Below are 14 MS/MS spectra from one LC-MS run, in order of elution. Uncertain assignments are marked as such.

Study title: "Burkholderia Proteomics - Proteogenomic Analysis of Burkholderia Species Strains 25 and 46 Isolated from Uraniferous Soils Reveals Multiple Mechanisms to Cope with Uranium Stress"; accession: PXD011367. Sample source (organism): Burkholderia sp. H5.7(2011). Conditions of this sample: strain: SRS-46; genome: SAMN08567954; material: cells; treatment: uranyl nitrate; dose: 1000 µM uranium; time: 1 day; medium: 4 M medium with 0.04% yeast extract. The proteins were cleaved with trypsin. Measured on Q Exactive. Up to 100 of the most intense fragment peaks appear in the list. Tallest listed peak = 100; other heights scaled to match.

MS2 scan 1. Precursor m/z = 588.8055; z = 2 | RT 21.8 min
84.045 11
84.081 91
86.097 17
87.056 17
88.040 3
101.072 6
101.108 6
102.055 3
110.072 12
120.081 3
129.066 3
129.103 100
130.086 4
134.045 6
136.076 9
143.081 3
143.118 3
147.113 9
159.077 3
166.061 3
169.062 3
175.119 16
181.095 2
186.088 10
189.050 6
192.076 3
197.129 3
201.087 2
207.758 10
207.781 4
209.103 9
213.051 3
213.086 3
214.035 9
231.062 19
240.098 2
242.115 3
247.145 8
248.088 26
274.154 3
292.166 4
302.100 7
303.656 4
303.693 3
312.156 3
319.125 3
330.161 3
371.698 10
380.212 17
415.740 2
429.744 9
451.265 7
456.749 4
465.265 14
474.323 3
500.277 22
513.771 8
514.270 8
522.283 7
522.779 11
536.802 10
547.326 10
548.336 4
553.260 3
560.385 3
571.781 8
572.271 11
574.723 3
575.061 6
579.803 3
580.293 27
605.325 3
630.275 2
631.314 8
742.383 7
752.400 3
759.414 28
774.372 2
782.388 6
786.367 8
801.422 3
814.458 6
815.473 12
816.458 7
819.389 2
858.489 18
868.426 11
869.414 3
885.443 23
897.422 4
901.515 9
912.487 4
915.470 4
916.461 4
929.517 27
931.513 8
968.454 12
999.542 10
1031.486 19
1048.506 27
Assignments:
84.081,K-NH3 immonium
87.056,N immonium
88.040,D immonium
101.108,a1
134.045,y1
136.076,Y immonium
231.062,y2-NH3
248.088,y2
274.154,b2-H2O
292.166,b2
302.100,y3-NH3
312.156,PDV internal
319.125,y3
371.698,b6-NH3^2+
380.212,b6^2+
429.744,b7^2+
456.749,b8-NH3^2+
465.265,b8^2+
513.771,b9-NH3^2+
514.270,b9-NH3^2+ 13C
522.283,b9^2+
579.803,precursor-H2O^2+
580.293,precursor-NH3^2+
630.275,y6
742.383,b6-NH3
759.414,b6
786.367,y7
858.489,b7
868.426,y8-NH3
885.443,y8
912.487,b8-NH3
929.517,b8
1031.486,y9-NH3
1048.506,y9
Sequence: KYVRPDVAND (near certain, 99%)
Molecular formula: C51H81N15O17
Stretches of unproven order: P5-D6

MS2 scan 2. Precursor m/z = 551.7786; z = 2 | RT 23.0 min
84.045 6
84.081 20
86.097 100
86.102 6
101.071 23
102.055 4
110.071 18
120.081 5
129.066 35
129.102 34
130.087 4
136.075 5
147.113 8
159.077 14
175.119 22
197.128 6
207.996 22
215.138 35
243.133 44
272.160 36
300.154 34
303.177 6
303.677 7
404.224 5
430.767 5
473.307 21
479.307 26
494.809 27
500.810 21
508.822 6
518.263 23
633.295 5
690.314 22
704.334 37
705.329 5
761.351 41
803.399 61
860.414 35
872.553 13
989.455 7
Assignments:
84.045,E-H2O immonium
86.097,L/I immonium
102.055,E immonium
175.119,y1
215.138,a2
243.133,b2
300.154,EVA internal
303.177,y3
404.224,y4
518.263,y5
690.314,y6
761.351,y7
860.414,y8
989.455,y9
Sequence: LEVAD[Carbamidomethyl]NTGAR (likely, 65%); LE[Carbamidomethyl]VADNTGAR (long shot, 5%); other (long shot, 30%)

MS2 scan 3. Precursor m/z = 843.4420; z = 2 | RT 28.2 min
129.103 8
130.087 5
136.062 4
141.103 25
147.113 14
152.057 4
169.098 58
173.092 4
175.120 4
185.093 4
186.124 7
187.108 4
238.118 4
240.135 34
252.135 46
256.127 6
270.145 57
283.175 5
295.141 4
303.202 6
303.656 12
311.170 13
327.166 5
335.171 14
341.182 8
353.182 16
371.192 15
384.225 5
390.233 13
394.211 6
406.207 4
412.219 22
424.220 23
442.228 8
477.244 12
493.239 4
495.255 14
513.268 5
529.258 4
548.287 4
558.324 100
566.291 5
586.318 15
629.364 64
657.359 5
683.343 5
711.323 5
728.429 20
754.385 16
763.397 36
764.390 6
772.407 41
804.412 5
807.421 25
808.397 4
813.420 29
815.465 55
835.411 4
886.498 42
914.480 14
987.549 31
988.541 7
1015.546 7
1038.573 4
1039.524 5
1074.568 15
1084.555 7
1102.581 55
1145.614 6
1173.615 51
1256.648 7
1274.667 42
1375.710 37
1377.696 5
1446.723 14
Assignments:
129.103,y1-H2O
130.087,y1-NH3
141.103,AP-CO internal
147.113,y1
169.098,AP internal
173.092,AT internal
187.108,SV internal
240.135,b3
252.135,PAT-H2O internal
270.145,PAT internal
283.175,a4
303.202,y3
311.170,b4
327.166,APAS internal
341.182,APAT internal
371.192,PATT internal
384.225,a5
390.233,y4
394.211,b5-H2O
412.219,b5
442.228,PATTA internal
495.255,b6-H2O
513.268,b6
558.324,y6
566.291,b7-H2O
629.364,y7
728.429,y8
763.397,y17-H2O^2+
772.407,y17^2+
815.465,y9
886.498,y10
987.549,y11
1084.555,y12-H2O
1102.581,y12
1173.615,y13
1256.648,y14-H2O
1274.667,y14
1375.710,y15
Sequence: AAPATTAS[Formyl]TASVAPASGVK (likely, 80%); AAPATTAST[Formyl]ASVAPASGVK (long shot, 10%)

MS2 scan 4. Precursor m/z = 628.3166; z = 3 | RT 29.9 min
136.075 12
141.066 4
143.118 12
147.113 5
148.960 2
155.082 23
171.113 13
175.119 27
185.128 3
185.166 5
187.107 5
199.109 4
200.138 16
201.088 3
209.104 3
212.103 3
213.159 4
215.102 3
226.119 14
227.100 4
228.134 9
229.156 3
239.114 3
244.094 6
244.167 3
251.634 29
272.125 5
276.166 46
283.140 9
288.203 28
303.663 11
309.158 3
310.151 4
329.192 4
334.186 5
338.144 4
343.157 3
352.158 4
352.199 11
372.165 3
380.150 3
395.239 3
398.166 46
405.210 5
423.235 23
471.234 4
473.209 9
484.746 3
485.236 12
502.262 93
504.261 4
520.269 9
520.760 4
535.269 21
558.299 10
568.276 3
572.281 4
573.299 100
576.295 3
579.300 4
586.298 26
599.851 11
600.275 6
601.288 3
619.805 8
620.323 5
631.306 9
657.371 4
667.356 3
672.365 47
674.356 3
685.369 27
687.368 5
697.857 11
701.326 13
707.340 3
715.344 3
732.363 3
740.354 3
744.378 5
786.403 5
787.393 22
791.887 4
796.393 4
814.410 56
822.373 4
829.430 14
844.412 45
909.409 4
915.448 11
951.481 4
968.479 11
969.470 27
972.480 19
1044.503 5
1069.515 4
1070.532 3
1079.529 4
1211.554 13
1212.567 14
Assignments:
136.075,Y immonium
143.118,VA-CO internal
155.082,PG internal
171.113,VA internal
175.119,y1
187.107,DV-CO internal
199.109,EP-CO internal
215.102,DV internal
226.119,PGA internal
227.100,EP internal
244.094,AGD internal
251.634,y4^2+
272.125,GDV internal
276.166,y2
283.140,PGAG internal
334.186,b3-H2O
352.199,b3
395.239,a4
398.166,PGAGD internal
405.210,y3
423.235,b4
484.746,b9^2+
485.236,y4-NH3
502.262,y4
520.269,b10^2+
535.269,y11^2+
558.299,a5
573.299,y5
586.298,b5
657.371,a6
667.356,b6-H2O
672.365,y6
685.369,b6
787.393,y7
796.393,b7-H2O
814.410,b7
844.412,y8
915.448,y9
968.479,b9
972.480,y10
1069.515,y11
1211.554,b12
1212.567,b12 13C
Sequence: VVH[Oxidation]AYVEPGAGDVAPETR (likely, 70%); other (long shot, 30%)

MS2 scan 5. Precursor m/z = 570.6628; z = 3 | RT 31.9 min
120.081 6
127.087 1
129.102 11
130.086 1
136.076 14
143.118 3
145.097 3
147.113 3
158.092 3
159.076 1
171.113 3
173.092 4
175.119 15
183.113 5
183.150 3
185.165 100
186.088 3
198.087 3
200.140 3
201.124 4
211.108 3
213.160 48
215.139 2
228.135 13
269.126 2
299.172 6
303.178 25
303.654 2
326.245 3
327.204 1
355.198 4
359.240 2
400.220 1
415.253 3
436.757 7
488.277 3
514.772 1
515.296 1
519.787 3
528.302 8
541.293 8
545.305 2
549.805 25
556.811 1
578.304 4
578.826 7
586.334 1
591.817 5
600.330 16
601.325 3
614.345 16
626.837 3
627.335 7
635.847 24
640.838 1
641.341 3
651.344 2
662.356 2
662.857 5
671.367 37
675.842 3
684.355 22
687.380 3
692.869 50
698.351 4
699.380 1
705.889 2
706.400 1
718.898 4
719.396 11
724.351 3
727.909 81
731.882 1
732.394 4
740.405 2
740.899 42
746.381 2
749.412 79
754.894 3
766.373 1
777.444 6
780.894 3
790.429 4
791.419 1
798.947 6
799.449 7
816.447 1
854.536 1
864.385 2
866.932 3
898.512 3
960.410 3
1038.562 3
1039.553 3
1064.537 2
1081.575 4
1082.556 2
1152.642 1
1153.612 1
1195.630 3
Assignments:
145.097,AT-CO internal
158.092,y1-NH3
173.092,AT internal
175.119,y1
185.165,a2
186.088,NA internal
200.140,LN-CO internal
213.160,b2
228.135,LN internal
299.172,LNA internal
303.178,y2
326.245,b3
327.204,VLN internal
400.220,LNAT internal
436.757,y6^2+
541.293,y8-NH3^2+
545.305,y4
549.805,y8^2+
591.817,y9-NH3^2+
600.330,y9^2+
626.837,y10-H2O^2+
627.335,y10-NH3^2+
635.847,y10^2+
684.355,y11-NH3^2+
692.869,y11^2+
740.405,y12-H2O^2+
740.899,y12-NH3^2+
749.412,y12^2+
790.429,y13-NH3^2+
798.947,y13^2+
799.449,y13^2+ 13C
1081.575,y8-NH3
Sequence: IVLNATPEK[Carbamyl]RIEQR (toss-up, 45%); LVLNATPEK[Carbamyl]RIEQR (toss-up, 45%)

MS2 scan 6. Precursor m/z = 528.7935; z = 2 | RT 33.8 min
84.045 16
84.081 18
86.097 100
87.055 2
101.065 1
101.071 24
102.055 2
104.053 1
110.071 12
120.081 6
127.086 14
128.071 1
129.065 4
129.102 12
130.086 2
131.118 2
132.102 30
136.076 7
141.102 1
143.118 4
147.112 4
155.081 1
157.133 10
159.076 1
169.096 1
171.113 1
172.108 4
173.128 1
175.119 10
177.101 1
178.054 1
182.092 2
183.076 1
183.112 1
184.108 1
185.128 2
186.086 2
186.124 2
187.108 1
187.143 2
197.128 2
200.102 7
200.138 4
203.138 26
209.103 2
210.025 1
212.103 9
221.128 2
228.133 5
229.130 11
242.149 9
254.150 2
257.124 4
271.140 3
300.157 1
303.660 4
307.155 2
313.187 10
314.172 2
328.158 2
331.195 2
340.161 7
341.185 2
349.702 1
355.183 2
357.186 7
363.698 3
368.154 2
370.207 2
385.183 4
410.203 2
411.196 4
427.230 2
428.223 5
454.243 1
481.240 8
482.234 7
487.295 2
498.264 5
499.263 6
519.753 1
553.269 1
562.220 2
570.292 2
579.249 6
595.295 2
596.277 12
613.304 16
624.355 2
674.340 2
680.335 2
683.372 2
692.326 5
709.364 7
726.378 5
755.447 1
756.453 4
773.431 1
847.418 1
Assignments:
84.045,Q-NH3 immonium
86.097,L/I immonium
87.055,N immonium
101.071,Q immonium
132.102,y1
172.108,QA-CO internal
185.128,y2-H2O
186.086,AN internal
200.102,QA internal
200.138,NI-CO internal
203.138,y2
212.103,b2-NH3
228.133,NI internal
229.130,b2
242.149,IQ internal
257.124,AAN internal
271.140,QAA internal
307.155,b6^2+
313.187,y3-H2O
314.172,y3-NH3
331.195,y3
340.161,b3-NH3
355.183,b7-NH3^2+
357.186,b3
363.698,b7^2+
370.207,AANI internal
385.183,QAAN internal
411.196,b4-NH3
427.230,ANIQ internal
428.223,b4
454.243,b9-H2O^2+
482.234,b5-NH3
499.263,b5
595.295,b6-H2O
596.277,b6-NH3
613.304,b6
683.372,y7-NH3
709.364,b7-NH3
726.378,b7
Sequence: GK[Carbamyl]QAANIQAI (toss-up, 50%); [Carbamyl]-GKQAANIQAI (toss-up, 40%)

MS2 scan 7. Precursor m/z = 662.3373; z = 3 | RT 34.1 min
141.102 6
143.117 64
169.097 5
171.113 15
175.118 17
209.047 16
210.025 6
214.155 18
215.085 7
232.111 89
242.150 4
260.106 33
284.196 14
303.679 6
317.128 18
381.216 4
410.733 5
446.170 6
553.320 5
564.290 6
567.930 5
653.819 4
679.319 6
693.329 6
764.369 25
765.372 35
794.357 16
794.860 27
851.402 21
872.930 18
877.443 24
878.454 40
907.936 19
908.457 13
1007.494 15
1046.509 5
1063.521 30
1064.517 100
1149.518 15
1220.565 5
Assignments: -
Sequence: unassigned

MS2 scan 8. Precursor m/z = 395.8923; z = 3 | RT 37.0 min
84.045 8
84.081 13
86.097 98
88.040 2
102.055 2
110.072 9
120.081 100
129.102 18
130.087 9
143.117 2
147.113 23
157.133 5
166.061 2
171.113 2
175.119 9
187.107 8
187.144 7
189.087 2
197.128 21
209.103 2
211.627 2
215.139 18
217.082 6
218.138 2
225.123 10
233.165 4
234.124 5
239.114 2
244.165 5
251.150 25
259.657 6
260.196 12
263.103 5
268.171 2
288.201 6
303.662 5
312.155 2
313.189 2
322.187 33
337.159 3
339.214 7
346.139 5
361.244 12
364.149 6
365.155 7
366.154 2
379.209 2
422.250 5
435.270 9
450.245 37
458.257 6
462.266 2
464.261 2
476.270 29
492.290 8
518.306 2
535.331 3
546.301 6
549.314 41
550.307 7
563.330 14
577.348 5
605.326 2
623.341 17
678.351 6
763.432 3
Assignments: -
Sequence: no reliable match

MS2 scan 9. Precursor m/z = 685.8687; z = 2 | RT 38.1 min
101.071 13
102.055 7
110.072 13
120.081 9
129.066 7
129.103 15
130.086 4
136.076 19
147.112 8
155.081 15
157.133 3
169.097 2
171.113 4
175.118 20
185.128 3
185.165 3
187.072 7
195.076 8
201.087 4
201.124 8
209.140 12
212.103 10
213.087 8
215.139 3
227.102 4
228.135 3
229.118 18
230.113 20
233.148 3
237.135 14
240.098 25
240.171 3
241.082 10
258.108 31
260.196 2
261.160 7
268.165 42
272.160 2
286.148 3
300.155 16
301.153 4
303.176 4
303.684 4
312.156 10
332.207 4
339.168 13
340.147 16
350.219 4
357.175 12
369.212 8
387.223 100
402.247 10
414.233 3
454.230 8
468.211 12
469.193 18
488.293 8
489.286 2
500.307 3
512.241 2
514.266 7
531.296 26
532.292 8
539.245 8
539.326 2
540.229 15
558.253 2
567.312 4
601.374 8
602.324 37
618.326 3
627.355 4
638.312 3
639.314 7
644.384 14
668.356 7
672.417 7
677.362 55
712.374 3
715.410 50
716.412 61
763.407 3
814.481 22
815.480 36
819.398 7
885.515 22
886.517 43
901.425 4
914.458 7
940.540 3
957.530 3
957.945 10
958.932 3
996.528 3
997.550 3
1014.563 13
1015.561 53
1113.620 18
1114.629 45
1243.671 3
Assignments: -
Sequence: no peptide assigned

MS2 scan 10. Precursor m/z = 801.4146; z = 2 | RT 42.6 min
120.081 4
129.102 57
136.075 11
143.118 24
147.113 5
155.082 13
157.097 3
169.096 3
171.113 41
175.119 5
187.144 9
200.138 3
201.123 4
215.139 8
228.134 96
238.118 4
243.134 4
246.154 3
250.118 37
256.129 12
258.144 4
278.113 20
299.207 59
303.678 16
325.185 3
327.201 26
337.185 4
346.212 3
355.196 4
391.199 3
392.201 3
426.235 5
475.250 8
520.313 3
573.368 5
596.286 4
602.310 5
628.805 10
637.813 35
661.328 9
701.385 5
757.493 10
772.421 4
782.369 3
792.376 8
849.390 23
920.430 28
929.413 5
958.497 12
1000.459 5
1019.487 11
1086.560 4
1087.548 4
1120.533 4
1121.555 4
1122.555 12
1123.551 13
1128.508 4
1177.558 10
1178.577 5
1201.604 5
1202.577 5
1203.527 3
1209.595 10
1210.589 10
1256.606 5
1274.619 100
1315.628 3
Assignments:
129.102,y1-H2O
143.118,a2
147.113,y1
155.082,PG internal
157.097,VG internal
171.113,b2
200.138,a3
201.123,TV internal
228.134,b3
238.118,PGT-H2O internal
256.129,PGT internal
258.144,y2-NH3
299.207,a4
327.201,b4
346.212,y3
355.196,VPGT internal
426.235,PGTVA internal
475.250,y4
628.805,y12-H2O^2+
637.813,y12^2+
661.328,y5
792.376,y6
849.390,y7
920.430,y8
1019.487,y9
1120.533,y10
1177.558,y11
1256.606,y12-H2O
1274.619,y12
Sequence: AVGVPGTVAGMWEAQK selected as M+1 (near certain, 99%)
Molecular formula: C71H113N19O21S
Stretches of unproven order: A1-V2, A14-Q15

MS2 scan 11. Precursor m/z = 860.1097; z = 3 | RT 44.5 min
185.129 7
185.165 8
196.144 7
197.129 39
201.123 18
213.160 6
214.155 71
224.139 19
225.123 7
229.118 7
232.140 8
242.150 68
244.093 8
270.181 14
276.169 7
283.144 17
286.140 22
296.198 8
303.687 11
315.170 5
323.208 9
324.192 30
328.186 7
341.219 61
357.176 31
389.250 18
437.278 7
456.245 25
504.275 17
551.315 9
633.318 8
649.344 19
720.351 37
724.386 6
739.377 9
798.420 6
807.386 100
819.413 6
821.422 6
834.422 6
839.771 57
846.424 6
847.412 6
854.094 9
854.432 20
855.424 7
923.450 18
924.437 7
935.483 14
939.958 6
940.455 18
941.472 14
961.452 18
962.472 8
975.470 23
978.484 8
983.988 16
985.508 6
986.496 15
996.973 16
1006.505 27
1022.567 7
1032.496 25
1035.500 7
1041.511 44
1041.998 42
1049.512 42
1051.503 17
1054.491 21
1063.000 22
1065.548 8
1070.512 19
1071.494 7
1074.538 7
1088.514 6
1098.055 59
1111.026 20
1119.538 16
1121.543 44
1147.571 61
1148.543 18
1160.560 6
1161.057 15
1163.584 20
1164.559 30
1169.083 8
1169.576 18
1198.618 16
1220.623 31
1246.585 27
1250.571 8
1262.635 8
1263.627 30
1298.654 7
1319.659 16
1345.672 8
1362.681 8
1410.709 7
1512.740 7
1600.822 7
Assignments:
185.165,LV-CO internal
201.123,LD-CO internal
213.160,LV internal
214.155,a2
224.139,b2-H2O
225.123,b2-NH3
229.118,LD internal
242.150,b2
244.093,DQ internal
276.169,y2
286.140,VDA internal
323.208,b3-H2O
324.192,b3-NH3
328.186,VLD internal
341.219,b3
357.176,LDQ internal
389.250,y3
437.278,b4-NH3
456.245,VLDQ internal
504.275,y4
551.315,b5-H2O
633.318,y5
649.344,b11-H2O^2+
720.351,y6
807.386,y7
819.413,y14^2+
854.094,precursor-H2O^3+
854.432,precursor-NH3^3+
923.450,b8-H2O
924.437,b8-NH3
941.472,b8
961.452,y8-NH3
978.484,y8
996.973,y17-NH3^2+
1032.496,y9-NH3
1049.512,y9
1054.491,y18-NH3^2+
1063.000,y18^2+
1070.512,b9-H2O
1071.494,b9-NH3
1088.514,b9
1111.026,y19-NH3^2+
1119.538,y19^2+
1160.560,y20-NH3^2+
1161.057,y20-NH3^2+ 13C
1164.559,y10
1169.083,y20^2+
1169.576,y20^2+ 13C
1198.618,b10-H2O
1246.585,y11-NH3
1263.627,y11
1298.654,b11-NH3
1345.672,y12-NH3
1362.681,y12
1512.740,b13-NH3
1600.822,b14
Sequence: QLVLDQEDFKVVDAK[Carbamyl]SSEDLTR (very likely, 90%)
Molecular formula: C110H180N30O41
Stretches of unproven order: Q1-L2, D5-D8, T21-R22

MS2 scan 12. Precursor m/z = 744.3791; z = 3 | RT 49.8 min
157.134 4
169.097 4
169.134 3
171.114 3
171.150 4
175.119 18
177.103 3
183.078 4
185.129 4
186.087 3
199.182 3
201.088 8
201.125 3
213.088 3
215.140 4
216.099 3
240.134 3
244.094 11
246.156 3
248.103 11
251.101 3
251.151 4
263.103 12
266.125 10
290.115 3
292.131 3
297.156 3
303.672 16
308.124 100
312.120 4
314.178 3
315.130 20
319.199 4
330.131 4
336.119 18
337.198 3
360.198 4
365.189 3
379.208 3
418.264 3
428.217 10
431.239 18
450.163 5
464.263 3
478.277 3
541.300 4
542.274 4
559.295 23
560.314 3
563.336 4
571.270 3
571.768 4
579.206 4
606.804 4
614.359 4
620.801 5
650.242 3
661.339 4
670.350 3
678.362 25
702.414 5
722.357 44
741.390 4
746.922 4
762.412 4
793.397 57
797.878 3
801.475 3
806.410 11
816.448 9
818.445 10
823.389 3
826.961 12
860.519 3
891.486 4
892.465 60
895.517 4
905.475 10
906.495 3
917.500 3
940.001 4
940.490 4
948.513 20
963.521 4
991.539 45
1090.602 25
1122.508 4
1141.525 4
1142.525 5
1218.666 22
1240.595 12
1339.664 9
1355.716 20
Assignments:
157.134,AL-CO internal
171.114,VA internal
175.119,y1
183.078,EA-H2O internal
185.129,AL internal
186.087,AN internal
201.088,EA internal
216.099,NE-CO internal
244.094,NE internal
246.156,y2
251.151,IH internal
266.125,HQ internal
292.131,YQ internal
308.124,a2
315.130,NEA internal
336.119,b2
360.198,y3
379.208,IHQ internal
428.217,NEAL internal
431.239,y4
450.163,b3
464.263,HQVV internal
478.277,IHQV internal
542.274,y5-NH3
559.295,y5
571.270,b9^2+
571.768,b9^2+ 13C
579.206,b4
620.801,b10^2+
650.242,b5
661.339,b11-H2O^2+
678.362,y12^2+
722.357,y6
793.397,y7
818.445,y15-NH3^2+
826.961,y15^2+
891.486,y16^2+
892.465,y8
940.001,y17-NH3^2+
948.513,y17^2+
991.539,y9
1090.602,y10
1141.525,b9
1142.525,b9 13C
1218.666,y11
1240.595,b10
1339.664,b11
1355.716,y12
Sequence: D[Carbamidomethyl]YNEALIHQVVVAYQANAR (toss-up, 55%); [Carbamidomethyl]-DYNEALIHQVVVAYQANAR (long shot, 15%); other (long shot, 30%)

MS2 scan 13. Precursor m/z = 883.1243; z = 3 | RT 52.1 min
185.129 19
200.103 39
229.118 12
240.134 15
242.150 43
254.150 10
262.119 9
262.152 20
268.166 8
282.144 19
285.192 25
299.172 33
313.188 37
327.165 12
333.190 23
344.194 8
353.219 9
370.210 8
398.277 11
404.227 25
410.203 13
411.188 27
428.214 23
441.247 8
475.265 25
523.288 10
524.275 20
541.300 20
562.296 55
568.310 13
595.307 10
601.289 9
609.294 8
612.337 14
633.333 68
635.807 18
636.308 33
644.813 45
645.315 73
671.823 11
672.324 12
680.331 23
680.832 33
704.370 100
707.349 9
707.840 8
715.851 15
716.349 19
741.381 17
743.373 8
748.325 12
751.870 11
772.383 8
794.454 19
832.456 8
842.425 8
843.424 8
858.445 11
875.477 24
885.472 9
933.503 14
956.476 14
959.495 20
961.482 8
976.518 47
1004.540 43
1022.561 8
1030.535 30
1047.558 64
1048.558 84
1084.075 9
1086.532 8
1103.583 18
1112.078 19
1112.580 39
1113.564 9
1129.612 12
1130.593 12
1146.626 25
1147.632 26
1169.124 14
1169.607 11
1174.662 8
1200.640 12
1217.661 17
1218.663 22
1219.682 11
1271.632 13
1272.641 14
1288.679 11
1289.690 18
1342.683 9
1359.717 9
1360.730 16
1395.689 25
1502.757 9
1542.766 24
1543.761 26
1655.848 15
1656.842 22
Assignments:
185.129,IA internal
200.103,b2
229.118,VE internal
242.150,AAV internal
262.119,NF internal
262.152,y2
282.144,b3-NH3
299.172,b3
313.188,AAAV internal
333.190,y3
344.194,ATK[Carbamyl] internal
404.227,y4
410.203,b4-H2O
411.188,b4-NH3
428.214,b4
475.265,y5
523.288,b5-H2O
541.300,b5
562.296,y6
595.307,b6-NH3
612.337,b6
633.333,y7
704.370,y8
741.381,b7
842.425,b8
843.424,b8 13C
858.445,y9-NH3
875.477,y9
956.476,b9
959.495,y10-NH3
976.518,y10
1030.535,y11-NH3
1047.558,y11
1048.558,y11 13C
1113.564,b23-H2O^2+
1129.612,y12-NH3
1146.626,y12
1147.632,y12 13C
1200.640,y13-NH3
1217.661,y13
1218.663,y13 13C
Sequence: QAVEIAETNFNAAAAVATK[Carbamyl]AASAAASR (very likely, 90%)
Molecular formula: C111H183N35O40
Stretches of unproven order: Q1-A2, F10-A14, S26-R27

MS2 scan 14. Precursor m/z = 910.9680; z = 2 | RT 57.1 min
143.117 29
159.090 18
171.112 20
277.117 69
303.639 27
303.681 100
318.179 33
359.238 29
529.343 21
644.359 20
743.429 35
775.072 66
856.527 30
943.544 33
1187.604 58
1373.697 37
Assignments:
143.117,a2
159.090,W immonium
171.112,b2
277.117,FE internal
318.179,b3
359.238,y3
529.343,y5
743.429,y7
856.527,y8
943.544,y9
1373.697,y12
Sequence: AVFEWDESLVDAVLAR selected as M+1 (near certain, 99%)
Molecular formula: C83H126N20O26
Stretches of unproven order: A1-V2, W5-E7, V10-D11, A12-V13, L14-R16